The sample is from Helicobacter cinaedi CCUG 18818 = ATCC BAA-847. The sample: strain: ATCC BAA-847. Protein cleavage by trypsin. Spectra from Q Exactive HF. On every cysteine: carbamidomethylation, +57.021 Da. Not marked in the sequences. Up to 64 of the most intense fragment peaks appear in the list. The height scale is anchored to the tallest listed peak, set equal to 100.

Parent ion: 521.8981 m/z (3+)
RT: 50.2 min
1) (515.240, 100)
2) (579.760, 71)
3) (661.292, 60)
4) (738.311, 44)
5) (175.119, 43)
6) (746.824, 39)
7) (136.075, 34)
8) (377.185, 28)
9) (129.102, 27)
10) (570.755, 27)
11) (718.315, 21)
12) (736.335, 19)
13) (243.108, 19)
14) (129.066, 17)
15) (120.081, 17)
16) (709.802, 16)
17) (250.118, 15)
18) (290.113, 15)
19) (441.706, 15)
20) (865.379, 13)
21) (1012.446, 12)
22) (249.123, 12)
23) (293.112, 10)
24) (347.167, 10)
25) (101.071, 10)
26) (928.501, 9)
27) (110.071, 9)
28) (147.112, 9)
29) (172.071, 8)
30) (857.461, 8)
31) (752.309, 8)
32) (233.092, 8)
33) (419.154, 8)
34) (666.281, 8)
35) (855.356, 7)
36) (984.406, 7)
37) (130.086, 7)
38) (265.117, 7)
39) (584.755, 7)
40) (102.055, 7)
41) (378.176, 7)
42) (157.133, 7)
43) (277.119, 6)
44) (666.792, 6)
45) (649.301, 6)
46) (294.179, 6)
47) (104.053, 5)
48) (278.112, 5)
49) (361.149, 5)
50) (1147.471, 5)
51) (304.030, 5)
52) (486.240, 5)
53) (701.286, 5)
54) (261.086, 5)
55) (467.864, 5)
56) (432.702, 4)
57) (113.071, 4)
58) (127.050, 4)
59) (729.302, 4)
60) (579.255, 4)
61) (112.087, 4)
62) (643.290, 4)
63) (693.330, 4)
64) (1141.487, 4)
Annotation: {"y8²⁺": 515.240, "y9²⁺": 579.760, "y10²⁺": 661.292, "y12-NH3²⁺": 738.311, "y1": 175.119, "y12²⁺": 746.824, "imm Y": 136.075, "y6²⁺": 377.185, "y9-H2O²⁺": 570.755, "y11²⁺": 718.315, "y6-NH3": 736.335, "b3": 243.108, "b2": 129.066, "imm F": 120.081, "y11-NH3²⁺": 709.802, "internal NY-CO": 250.118, "y7²⁺": 441.706, "y7-NH3": 865.379, "y8-NH3": 1012.446, "internal EF-CO": 249.123, "internal YE": 293.112, "y3": 347.167, "a2": 101.071, "internal GN": 172.071, "internal YE-CO": 265.117, "imm E": 102.055, "internal EF": 277.119, "y5-NH3": 649.301, "internal NY": 278.112, "y4-NH3": 486.240, "y7-H2O²⁺": 432.702, "imm R-NH3": 112.087, "y9-NH3": 1141.487}
Possible sequences: {"AGNYEFESYRGDR": 0.99}
Modified residues: none
Molecular formula: C67H94N20O24
Monoisotopic mass: 1562.6750 Da
Precursor error: -1.6 ppm
Bonds covered: 9 of 12
Protein match: Periplasmic protein (HCBAA847_1583, A0AAI8MNE5)
Precursor neutral mass: 1562.672 Da